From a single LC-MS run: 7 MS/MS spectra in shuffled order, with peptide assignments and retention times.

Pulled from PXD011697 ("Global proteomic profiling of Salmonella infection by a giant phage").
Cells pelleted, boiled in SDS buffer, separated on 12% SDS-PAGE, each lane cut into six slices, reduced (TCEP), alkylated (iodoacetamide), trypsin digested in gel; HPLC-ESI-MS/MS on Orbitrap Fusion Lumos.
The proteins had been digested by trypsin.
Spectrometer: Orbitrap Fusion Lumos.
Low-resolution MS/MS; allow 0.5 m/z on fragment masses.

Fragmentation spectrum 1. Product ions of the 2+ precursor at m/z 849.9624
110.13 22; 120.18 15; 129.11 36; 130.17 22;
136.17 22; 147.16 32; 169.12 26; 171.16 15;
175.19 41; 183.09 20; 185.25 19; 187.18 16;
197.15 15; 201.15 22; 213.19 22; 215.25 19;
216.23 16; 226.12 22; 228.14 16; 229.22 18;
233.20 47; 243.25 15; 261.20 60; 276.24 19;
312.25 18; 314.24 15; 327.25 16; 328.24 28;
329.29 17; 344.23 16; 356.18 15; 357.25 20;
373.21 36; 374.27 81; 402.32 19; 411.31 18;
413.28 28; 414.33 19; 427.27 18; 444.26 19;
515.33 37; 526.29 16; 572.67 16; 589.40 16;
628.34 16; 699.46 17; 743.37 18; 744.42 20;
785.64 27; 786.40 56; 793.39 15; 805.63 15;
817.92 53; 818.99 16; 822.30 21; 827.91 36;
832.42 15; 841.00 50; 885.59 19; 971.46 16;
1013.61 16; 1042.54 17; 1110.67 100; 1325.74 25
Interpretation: M(ox)LINTPQVSAIAAPTR, 0.99
What each peak is: 1110.67 (y11), 374.27 (b3), 261.20 (b2), 786.40 (y8), 841.00 (parent-H2O++), 233.20 (a2), 175.19 (y1), 515.33 (y5), 373.21 (y3), 1325.74 (y13), 444.26 (y4), 885.59 (y9), 276.24 (y2), 427.27 (y4-NH3), 699.46 (y7), 628.34 (y6), 589.40 (b5), 1013.61 (y10), 356.18 (y3-NH3 or b3-H2O), 120.18 (a1)
Recorded at 64.9 min

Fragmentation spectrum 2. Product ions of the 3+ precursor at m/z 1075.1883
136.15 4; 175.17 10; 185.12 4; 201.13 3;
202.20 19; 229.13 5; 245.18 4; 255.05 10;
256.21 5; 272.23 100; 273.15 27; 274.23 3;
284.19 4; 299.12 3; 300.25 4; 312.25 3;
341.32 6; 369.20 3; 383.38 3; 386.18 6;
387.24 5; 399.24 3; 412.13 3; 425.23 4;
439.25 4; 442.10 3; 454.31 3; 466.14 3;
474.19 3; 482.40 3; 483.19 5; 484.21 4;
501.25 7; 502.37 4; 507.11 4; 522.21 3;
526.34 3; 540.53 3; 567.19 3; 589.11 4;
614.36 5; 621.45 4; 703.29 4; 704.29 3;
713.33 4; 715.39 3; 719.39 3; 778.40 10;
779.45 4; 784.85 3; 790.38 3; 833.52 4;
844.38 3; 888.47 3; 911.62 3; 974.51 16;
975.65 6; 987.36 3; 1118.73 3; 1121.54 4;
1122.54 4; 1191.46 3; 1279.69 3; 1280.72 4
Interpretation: NSALDLTYNM(ox)LAVNNDLSHFPVPFFDPR, 0.99
What each peak is: 272.23 (y2), 202.20 (b2), 974.51 (y8), 778.40 (y6), 175.17 (y1), 255.05 (b3-H2O), 501.25 (b5), 386.18 (b4), 975.65 (y8 M+1), 614.36 (b6), 245.18 (a3), 779.45 (y6 M+1), 136.15 (Y immonium), 439.25 (y7++), 844.38 (y14++), 715.39 (b7)
Recorded at 109.9 min

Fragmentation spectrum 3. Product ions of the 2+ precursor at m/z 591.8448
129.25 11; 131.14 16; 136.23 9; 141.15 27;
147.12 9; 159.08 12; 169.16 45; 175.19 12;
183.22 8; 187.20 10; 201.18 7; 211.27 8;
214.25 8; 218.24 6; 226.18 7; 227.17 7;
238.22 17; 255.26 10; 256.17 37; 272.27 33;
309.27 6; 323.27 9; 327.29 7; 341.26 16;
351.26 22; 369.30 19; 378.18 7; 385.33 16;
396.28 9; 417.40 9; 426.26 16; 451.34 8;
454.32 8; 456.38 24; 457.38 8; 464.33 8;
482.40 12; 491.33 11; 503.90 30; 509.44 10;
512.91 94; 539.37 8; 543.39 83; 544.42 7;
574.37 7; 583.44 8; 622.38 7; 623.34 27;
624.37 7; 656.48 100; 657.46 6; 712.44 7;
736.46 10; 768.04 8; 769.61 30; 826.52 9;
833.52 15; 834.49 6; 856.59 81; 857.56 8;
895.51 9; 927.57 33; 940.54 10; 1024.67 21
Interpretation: SAPASILSAIPR, 0.99
What each peak is: 656.48 (y6), 512.91 (y10++), 543.39 (y5), 856.59 (y8), 256.17 (b3), 927.57 (y9), 272.27 (y2), 769.61 (y7), 141.15 (b2-H2O), 456.38 (y4), 1024.67 (y10), 238.22 (b3-H2O), 131.14 (a2), 385.33 (y3), 175.19 (y1), 159.08 (b2), 255.26 (y2-NH3), 396.28 (b5-H2O), 857.56 (y8 M+1), 457.38 (y4 M+1), 539.37 (y11-H2O++), 464.33 (y9++), 327.29 (b4), 622.38 (b7-H2O), 544.42 (y5 M+1), 309.27 (b4-H2O), 657.46 (y6 M+1)
Recorded at 69.1 min

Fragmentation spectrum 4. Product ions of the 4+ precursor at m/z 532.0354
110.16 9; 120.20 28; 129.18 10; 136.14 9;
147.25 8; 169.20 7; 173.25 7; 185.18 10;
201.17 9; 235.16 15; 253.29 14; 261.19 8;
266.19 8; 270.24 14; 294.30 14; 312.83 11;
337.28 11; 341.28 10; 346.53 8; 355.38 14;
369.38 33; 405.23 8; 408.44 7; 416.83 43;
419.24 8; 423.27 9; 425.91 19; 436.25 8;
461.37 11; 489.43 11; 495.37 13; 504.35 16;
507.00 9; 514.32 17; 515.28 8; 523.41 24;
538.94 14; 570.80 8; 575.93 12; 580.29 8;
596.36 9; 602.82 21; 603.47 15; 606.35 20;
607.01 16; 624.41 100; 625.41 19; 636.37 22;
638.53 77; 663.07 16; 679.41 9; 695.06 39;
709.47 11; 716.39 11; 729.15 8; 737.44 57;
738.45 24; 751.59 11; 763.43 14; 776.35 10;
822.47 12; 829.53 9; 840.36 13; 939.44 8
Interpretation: LRPGAELLAGAHVGNFVEM(ox)K, 0.99
What each peak is: 624.41 (b6), 638.53 (y12++), 737.44 (b7), 695.06 (y13++), 369.38 (b7++), 120.20 (F immonium), 738.45 (b7 M+1), 602.82 (y11++), 606.35 (b6-H2O), 625.41 (b6 M+1), 425.91 (b8++ or y12+++), 504.35 (y4-H2O), 294.30 (y2), 270.24 (b2), 840.36 (y7), 495.37 (b5), 822.47 (y7-H2O or a8), 751.59 (y14++), 312.83 (b6++), 129.18 (y1-H2O), 423.27 (y3), 110.16 (H immonium), 147.25 (y1), 405.23 (y3-H2O), 729.15 (b15++), 939.44 (y8)
Recorded at 67.7 min

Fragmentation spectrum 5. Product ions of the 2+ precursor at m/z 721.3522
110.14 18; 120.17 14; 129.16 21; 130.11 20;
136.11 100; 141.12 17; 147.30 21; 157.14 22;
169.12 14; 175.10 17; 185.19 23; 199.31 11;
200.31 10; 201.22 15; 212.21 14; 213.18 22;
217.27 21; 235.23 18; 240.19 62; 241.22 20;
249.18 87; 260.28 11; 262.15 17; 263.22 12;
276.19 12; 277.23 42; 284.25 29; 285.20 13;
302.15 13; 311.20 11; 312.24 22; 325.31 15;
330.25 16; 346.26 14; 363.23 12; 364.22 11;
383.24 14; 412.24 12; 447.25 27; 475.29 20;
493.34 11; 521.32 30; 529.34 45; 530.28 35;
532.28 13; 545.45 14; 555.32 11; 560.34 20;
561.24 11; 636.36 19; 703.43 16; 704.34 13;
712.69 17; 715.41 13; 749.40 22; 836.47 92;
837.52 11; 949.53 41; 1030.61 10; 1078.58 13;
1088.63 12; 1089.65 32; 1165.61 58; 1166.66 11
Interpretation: YLSEISLDNMTR, 0.99
What each peak is: 836.47 (y7), 249.18 (a2), 1165.61 (y10), 277.23 (b2), 949.53 (y8), 521.32 (y4), 749.40 (y6), 157.14 (y1-H2O), 475.29 (b4-H2O), 636.36 (y5), 175.10 (y1), 712.69 (parent-H2O++), 346.26 (b3-H2O), 1078.58 (y9), 276.19 (y2), 364.22 (b3), 493.34 (b4), 837.52 (y7 M+1)
Recorded at 68.3 min

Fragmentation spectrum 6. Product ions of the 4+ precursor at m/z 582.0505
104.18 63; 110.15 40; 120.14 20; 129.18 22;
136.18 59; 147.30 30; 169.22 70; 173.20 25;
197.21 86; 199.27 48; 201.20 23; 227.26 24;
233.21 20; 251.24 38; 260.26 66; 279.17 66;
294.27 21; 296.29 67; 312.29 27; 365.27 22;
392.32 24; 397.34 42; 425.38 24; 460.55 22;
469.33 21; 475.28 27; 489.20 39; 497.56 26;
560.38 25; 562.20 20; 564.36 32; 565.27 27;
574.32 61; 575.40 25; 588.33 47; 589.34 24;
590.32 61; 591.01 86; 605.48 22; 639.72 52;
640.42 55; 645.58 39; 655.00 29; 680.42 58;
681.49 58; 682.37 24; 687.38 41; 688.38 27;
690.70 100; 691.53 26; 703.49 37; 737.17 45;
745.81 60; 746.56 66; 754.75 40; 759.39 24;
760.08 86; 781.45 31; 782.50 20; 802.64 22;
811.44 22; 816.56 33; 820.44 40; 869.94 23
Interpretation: YDIPVVMQTVGFGHTPWHIK, 0.99
What each peak is: 690.70 (y12++), 279.17 (b2), 260.26 (y2), 104.18 (M immonium), 590.32 (y10++), 136.18 (Y immonium), 680.42 (y5), 588.33 (b5), 397.34 (y3), 687.38 (b6), 754.75 (y13++), 110.15 (H immonium), 645.58 (y17+++), 489.20 (b4), 251.24 (a2), 781.45 (y6), 147.30 (y1), 560.38 (a5), 392.32 (b3), 589.34 (b5 M+1), 869.94 (y15++), 129.18 (y1-H2O), 120.14 (F immonium)
Recorded at 85.2 min

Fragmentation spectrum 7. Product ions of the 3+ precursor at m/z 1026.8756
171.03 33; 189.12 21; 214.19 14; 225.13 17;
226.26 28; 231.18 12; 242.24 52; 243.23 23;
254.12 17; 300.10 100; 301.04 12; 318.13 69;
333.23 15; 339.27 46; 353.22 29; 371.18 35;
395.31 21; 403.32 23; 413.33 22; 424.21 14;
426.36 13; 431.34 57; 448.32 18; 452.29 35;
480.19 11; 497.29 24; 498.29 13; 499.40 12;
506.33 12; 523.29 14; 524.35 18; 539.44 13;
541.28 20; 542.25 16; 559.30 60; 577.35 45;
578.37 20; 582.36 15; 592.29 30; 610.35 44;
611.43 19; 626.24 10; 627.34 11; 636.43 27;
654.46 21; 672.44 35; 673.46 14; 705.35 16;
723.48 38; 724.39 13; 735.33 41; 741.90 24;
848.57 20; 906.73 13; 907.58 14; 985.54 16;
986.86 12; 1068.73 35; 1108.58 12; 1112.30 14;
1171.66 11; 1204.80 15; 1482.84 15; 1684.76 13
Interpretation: STELQLPSSPQLITTPTLWHLGTPFEGK, 0.99
What each peak is: 300.10 (b3-H2O), 318.13 (b3), 559.30 (b5), 431.34 (b4), 577.35 (y5), 735.33 (y7), 1068.73 (y19++), 672.44 (b6), 171.03 (b2-H2O), 741.90 (y13++ or y20+++), 413.33 (b4-H2O), 189.12 (b2), 654.46 (b6-H2O), 541.28 (b5-H2O), 578.37 (y5 M+1), 848.57 (y8), 985.54 (y9), 333.23 (y3), 1482.84 (y13), 673.46 (b6 M+1), 1112.30 (y20++), 1684.76 (y15), 480.19 (y4), 1171.66 (y10)
Recorded at 100.3 min